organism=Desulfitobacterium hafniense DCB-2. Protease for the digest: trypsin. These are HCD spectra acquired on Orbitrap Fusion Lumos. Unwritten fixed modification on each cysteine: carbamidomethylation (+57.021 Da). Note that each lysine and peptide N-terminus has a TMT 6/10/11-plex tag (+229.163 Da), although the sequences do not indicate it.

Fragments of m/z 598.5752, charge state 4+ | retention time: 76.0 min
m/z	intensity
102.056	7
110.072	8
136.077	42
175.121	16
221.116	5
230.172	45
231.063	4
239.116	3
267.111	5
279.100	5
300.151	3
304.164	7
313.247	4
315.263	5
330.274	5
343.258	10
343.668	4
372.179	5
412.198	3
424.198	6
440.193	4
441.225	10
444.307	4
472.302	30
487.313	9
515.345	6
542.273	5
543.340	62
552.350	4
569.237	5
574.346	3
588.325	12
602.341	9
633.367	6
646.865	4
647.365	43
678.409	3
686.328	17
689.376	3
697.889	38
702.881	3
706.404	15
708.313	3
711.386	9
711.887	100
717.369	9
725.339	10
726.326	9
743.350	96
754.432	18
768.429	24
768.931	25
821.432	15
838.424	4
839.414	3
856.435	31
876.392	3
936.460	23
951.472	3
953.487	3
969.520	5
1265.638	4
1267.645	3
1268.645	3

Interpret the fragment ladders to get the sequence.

The precursor has m/z 598.5752 and charge 4+, which gives a neutral mass of 2390.272 Da.

Reading the y ions from the C-terminus, with water plus a proton (19.018) as the start:
y1 175.121: +156.103 = R
y2 304.164: +129.043 = E
y3 441.225: +137.061 = H
y4 542.273: +101.048 = T
y6 686.328: +144.055 = a gap (could be G + S, in either order)
y7 743.350: +57.022 = G
y8 856.435: +113.085 = L/I
y9 969.520: +113.085 = L/I
The last y ion falls 1421.76 short of MH+, which corresponds to an unassigned stretch

The b series goes from the N-terminus, and its starting value is a proton (1.007):
b1 343.258: +342.251 = L/I with the terminal +229.16
b2 472.302: +129.044 = E
b3 543.340: +71.038 = A
b4 706.404: +163.064 = Y
b5 821.432: +115.028 = D
b6 936.460: +115.028 = D

Given the precursor mass, the b ion at 936.460 and the y ion at 969.520 break bonds that are 486.31 apart: a gap (could be E + K(+229.16), in either order)

That gives LEAYDD[486.31]LLG[144.055]THER; these steps do not settle the rest. L stands for leucine or isoleucine, which have the same mass.

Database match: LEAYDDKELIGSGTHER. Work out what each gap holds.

486.31 = K[TMT6plex]E (calculated 486.300)
144.055 = SG (calculated 144.053)
Calculated mass 2390.248 Da; observed 2390.272 Da.

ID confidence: 0.99
Peak labels:
immonium E 102.056
immonium H 110.072
immonium Y 136.077
y1 175.121
y3++ 221.116
intact tag 230.172
internal DD 231.063
internal TH 239.116
internal HE 267.111
internal YD 279.100
y5++ 300.151
y2 304.164
a1 315.263
b1 343.258
y6++ 343.668
y7++ 372.179
y3-NH3 424.198
y3 441.225
a2 444.307
b2 472.302
internal KE 487.313
a3 515.345
y4 542.273
b3 543.340
internal DDK 588.325
internal DKE 602.341
b7++ 647.365
a4 678.409
y6 686.328
b8-H2O++ 702.881
b4 706.404
b8++ 711.887
internal DDKE 717.369
y7-H2O 725.339
y7-NH3 726.326
y7 743.350
b9++ 768.429
b9++ M+1 768.931
b5 821.432
y8-H2O 838.424
y8-NH3 839.414
y8 856.435
b6 936.460
y9 969.520